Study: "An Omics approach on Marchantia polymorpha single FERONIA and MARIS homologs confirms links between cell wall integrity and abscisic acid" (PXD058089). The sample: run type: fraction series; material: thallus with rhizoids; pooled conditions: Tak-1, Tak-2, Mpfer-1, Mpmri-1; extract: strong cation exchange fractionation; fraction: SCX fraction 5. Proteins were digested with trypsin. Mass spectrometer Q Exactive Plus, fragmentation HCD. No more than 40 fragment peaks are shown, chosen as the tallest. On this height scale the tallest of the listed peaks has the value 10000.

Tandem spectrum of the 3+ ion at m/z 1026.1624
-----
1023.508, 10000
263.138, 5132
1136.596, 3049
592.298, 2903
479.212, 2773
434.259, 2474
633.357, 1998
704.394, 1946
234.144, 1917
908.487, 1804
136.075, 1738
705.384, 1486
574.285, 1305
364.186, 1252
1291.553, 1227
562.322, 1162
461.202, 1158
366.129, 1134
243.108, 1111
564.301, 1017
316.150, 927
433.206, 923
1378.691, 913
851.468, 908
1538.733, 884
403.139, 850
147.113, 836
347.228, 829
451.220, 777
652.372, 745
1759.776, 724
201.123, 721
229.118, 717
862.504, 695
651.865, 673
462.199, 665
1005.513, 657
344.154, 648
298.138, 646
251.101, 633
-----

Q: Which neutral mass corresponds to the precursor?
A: Using (m/z − 1.00728) × 3, the mass is 3075.465 Da.

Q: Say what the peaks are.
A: {"1023.508": "y10", "1136.596": "y11", "592.298": "b5", "479.212": "b4", "434.259": "y4", "633.357": "y6", "704.394": "y7", "234.144": "y2", "908.487": "y9", "136.075": "immonium Y", "705.384": "b6", "574.285": "b5-H2O", "364.186": "internal SYL", "562.322": "y5", "461.202": "b4-H2O", "366.129": "internal DSY", "243.108": "internal NQ", "564.301": "a5", "316.150": "b3", "433.206": "internal IN[Deamidated]GF", "1378.691": "y13", "851.468": "y8", "1538.733": "b13", "403.139": "internal C[Carbamidomethyl]NQ", "147.113": "y1", "347.228": "y3", "451.220": "a4", "201.123": "a2", "229.118": "b2", "344.154": "internal TNQ", "298.138": "b3-H2O", "251.101": "internal SY"}

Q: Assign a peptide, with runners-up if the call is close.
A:
1. LDSYLITNQVNNYC[Carbamidomethyl]NQIN[Deamidated]GFAAQSLSK	very high, 99%